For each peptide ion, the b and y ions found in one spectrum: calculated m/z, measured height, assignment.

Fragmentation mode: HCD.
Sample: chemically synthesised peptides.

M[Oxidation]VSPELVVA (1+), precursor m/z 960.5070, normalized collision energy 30
247.11=97.02 <b2+>, 334.14=100.00 <b3+>, 560.24=50.00 <b5+>, 627.37=31.01 <y6+>, 673.32=91.02 <b6+>, 772.39=64.99 <b7+>, 871.46=20.00 <b8+>

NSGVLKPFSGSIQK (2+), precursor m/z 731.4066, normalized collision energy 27
147.11=11.00 <y1+>, 202.08=16.00 <b2+>, 259.10=32.01 <b3+>, 275.17=15.00 <y2+>, 358.17=50.98 <b4+>, 388.26=3.00 <y3+>, 471.26=23.00 <b5+>, 475.29=2.00 <y4+>
496.28=3.00 <y9++>, 532.31=3.00 <y5+>, 537.78=2.00 <b11++>, 552.82=4.00 <y10++>, 599.35=6.00 <b6+>, 602.36=2.00 <y11++>, 619.34=5.00 <y6+>, 630.87=15.00 <y12++>
658.35=1.00 <b13++>, 674.39=12.00 <y13++>, 696.40=1.00 <b7+>, 766.41=3.00 <y7+>, 843.47=2.00 <b8+>, 863.46=100.00 <y8+>, 930.50=2.00 <b9+>, 987.53=1.00 <b10+>
991.56=26.00 <y9+>, 1074.56=7.00 <b11+>, 1104.64=26.00 <y10+>, 1187.64=12.00 <b12+>, 1203.71=1.00 <y11+>, 1260.73=4.00 <y12+>, 1315.70=7.00 <b13+>

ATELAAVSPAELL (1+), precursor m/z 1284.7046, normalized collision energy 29
132.10=2.00 <y1+>, 173.09=2.00 <b2+>, 245.19=3.00 <y2+>, 302.13=10.00 <b3+>, 374.23=5.00 <y3+>, 415.22=18.99 <b4+>, 445.27=1.00 <y4+>, 486.26=37.99 <b5+>
542.32=100.00 <y5+>, 557.29=68.99 <b6+>, 629.35=58.98 <y6+>, 656.36=37.01 <b7+>, 728.42=4.00 <y7+>, 743.39=23.00 <b8+>, 799.46=2.00 <y8+>, 840.45=2.00 <b9+>
870.49=1.00 <y9+>, 911.48=3.00 <b10+>, 1040.53=4.00 <b11+>, 1153.61=2.00 <b12+>

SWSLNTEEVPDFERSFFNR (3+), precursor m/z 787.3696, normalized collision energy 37
175.12=33.01 <y1+>, 274.12=68.02 <b2+>, 289.16=5.00 <y2+>, 361.15=22.00 <b3+>, 413.72=14.00 <y6++>, 436.23=5.00 <y3+>, 478.24=2.00 <y7++>, 551.78=100.00 <y8++>
583.30=6.00 <y4+>, 588.28=2.00 <b5+>, 609.29=6.00 <y9++>, 657.81=56.01 <y10++>, 670.33=18.99 <y5+>, 707.35=36.01 <y11++>, 771.87=29.00 <y12++>, 826.43=4.00 <y6+>
836.39=18.01 <y13++>, 886.92=27.00 <y14++>, 943.94=30.00 <y15++>, 1000.48=13.00 <y16++>, 1036.47=4.00 <b17++>, 1044.00=33.01 <y17++>, 1102.54=7.00 <y8+>, 1217.57=2.00 <y9+>
1314.62=6.00 <y10+>

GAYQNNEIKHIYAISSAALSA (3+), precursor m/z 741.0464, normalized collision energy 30
129.07=2.00 <b2+>, 177.09=100.00 <y2+>, 290.17=9.00 <y3+>, 292.13=20.00 <b3+>, 420.19=5.00 <b4+>, 534.23=4.00 <b5+>, 578.28=6.00 <b10++>, 634.82=11.00 <b11++>
648.27=2.00 <b6+>, 716.35=11.00 <b12++>, 751.87=38.99 <b13++>, 777.32=4.00 <b7+>, 808.41=34.01 <b14++>, 851.93=18.01 <b15++>, 890.40=4.00 <b8+>, 895.45=18.01 <b16++>
930.97=37.99 <b17++>, 953.49=5.00 <y10+>, 966.48=56.01 <b18++>, 1023.03=4.00 <b19++>, 1268.64=5.00 <b11+>, 1431.70=2.00 <b12+>

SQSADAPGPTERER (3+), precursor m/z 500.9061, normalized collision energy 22
216.10=26.00 <b2+>, 303.13=3.00 <b3+>, 471.24=6.00 <y8++>, 506.76=11.00 <y9++>, 564.28=10.00 <y10++>, 599.79=15.00 <y11++>, 643.31=100.00 <y12++>

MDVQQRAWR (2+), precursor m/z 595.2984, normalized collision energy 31
175.12=15.00 <y1+>, 247.07=12.00 <b2+>, 346.14=3.00 <b3+>, 361.20=3.00 <y2+>, 422.73=1.00 <y6++>, 432.24=5.00 <y3+>, 472.26=100.00 <y7++>, 474.20=1.00 <b4+>
529.78=2.00 <y8++>, 758.36=3.00 <b6+>, 829.40=3.00 <b7+>, 1015.48=6.00 <b8+>

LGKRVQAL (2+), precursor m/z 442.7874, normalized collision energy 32
132.10=33.01 <y1+>, 171.11=9.00 <b2+>, 203.14=18.99 <y2+>, 228.16=2.00 <b4++>, 277.69=2.00 <b5++>, 331.20=2.00 <y3+>, 341.72=8.00 <b6++>, 357.73=10.00 <y6++>
377.24=18.01 <b7++>, 386.25=50.98 <y7++>, 455.31=13.00 <b4+>, 554.38=6.00 <b5+>, 586.37=16.00 <y5+>, 682.44=26.00 <b6+>, 714.46=18.99 <y6+>, 753.47=18.01 <b7+>
771.48=100.00 <y7+>

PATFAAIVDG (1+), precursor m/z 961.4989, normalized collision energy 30
169.10=13.00 <b2+>, 270.14=33.01 <b3+>, 417.21=18.01 <b4+>, 488.25=31.01 <b5+>, 559.29=100.00 <b6+>, 672.37=28.00 <b7+>, 771.44=5.00 <b8+>